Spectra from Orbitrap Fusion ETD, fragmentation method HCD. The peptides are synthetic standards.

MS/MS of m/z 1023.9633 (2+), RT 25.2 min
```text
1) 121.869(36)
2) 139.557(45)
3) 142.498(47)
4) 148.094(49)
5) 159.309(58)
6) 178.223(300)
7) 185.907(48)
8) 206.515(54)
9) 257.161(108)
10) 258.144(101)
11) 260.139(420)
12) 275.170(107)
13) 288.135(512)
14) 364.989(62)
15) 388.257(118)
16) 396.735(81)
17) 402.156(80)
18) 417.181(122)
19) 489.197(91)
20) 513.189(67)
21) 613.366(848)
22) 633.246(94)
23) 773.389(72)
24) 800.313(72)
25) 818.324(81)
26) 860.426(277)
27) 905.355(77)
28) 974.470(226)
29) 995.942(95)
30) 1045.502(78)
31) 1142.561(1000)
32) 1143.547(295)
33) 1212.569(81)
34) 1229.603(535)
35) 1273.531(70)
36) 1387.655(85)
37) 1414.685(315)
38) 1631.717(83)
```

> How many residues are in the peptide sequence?
Length: 18 residues.

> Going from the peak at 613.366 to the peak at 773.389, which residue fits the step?
A gap of 160.023 fits cysteine (C) with carbamidomethylation, residue mass 160.031.

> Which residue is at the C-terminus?
Lysine, K.

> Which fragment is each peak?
{"y2": 275.170, "y3": 388.257, "y5": 613.366, "y6": 773.389, "y7": 860.426, "y8": 974.470, "y9": 1045.502, "y10": 1142.561, "y11": 1229.603, "y13": 1414.685, "b2": 288.135, "b3": 417.181, "b5": 633.246, "b7": 818.324, "b8": 905.355, "y2-H2O": 257.161, "y2-NH3": 258.144, "y11-NH3": 1212.569, "b7-H2O": 800.313, "a2": 260.139, "DTGQ internal": 402.156, "y10 isotope": 1143.547}

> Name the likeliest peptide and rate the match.
* TWEDTGQSPANSC[Carbamidomethyl]PQIQK (99%)

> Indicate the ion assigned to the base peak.
m/z 1142.561 corresponds to y10, i.e. the last 10 residues (PANSCPQIQK), charge 1+.

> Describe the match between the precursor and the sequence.
The expected m/z is 1023.9629, making the error +0.4 ppm.